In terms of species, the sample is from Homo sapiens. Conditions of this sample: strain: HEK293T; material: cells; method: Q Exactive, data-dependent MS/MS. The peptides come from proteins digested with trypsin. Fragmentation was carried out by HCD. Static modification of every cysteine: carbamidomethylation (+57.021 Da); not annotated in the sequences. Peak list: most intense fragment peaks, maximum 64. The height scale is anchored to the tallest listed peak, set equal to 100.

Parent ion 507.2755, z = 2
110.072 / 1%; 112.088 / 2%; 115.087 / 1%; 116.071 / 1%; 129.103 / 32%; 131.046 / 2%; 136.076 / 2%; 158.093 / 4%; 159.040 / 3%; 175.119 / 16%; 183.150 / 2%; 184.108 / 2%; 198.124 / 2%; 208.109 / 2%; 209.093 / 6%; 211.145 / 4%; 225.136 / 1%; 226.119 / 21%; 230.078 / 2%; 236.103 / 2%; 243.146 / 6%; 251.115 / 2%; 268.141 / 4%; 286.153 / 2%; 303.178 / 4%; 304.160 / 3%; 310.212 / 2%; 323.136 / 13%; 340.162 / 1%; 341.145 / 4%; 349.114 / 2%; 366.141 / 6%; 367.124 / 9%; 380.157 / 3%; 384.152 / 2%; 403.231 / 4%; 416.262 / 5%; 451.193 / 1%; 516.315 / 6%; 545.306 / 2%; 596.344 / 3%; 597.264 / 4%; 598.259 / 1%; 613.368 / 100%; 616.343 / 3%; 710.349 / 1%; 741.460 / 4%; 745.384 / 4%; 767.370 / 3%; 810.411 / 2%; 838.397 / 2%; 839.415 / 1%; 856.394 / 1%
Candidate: (+43.01)-DNKPLVER, 99%
PTMs: carbamylation on the N-terminus; Precursor error: +6.2 ppm; Bond coverage: 7 of 7; Protein's organism: Homo sapiens; Measured neutral mass: 1012.536 Da; Order not fixed by the main ion series: none
Matched peaks:
112.088 → imm. R-NH3
131.046 → a1+
158.093 → y1-NH3+
159.040 → b1+
175.119 → y1+
183.150 → int. PL-CO
211.145 → int. PL
243.146 → int. NK
286.153 → y2-H2O+
304.160 → y2+
310.212 → int. PLV
384.152 → b3-NH3+
403.231 → y3+
516.315 → y4+
596.344 → y5-NH3+
613.368 → y5+
741.460 → y6+